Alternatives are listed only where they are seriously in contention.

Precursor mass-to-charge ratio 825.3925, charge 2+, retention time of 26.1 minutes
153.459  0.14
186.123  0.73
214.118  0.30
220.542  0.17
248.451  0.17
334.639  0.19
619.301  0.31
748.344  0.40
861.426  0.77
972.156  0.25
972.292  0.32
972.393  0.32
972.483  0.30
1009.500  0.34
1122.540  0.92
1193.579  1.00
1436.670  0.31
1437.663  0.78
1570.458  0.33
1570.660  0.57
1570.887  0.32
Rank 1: NVDQANFLEVESER (strong, 90%)
Modified residues: none
Chemical formula: C69H108N20O27
Precursor mass error: +0.7 ppm
Matched intensity: 53%
Backbone bonds with an ion: 6 of 13
Protein match: Dynein axonemal intermediate chain 4 (SS50377_13409, V6M0E5)
Protein positions: 704-717
Species: Spironucleus salmonicida
Precursor neutral mass: 1648.770 Da
Order not fixed by the main ion series: N1-V2, D3-Q4, N6-F7, V10-R14
Assigned peaks:
  619.30 y(5)
  748.34 y(6)
  861.43 y(7)
  1122.54 y(9)
  1193.58 y(10)
  1436.67 y(12)
  214.12 b(2)
  186.12 a(2)

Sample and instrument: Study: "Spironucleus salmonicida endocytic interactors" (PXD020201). This sample is of Spironucleus salmonicida origin. Recorded for this sample: extract: native anti-HA co-immunoprecipitation eluate. Proteins were subjected to digestion with trypsin. Measured on Orbitrap Fusion Lumos.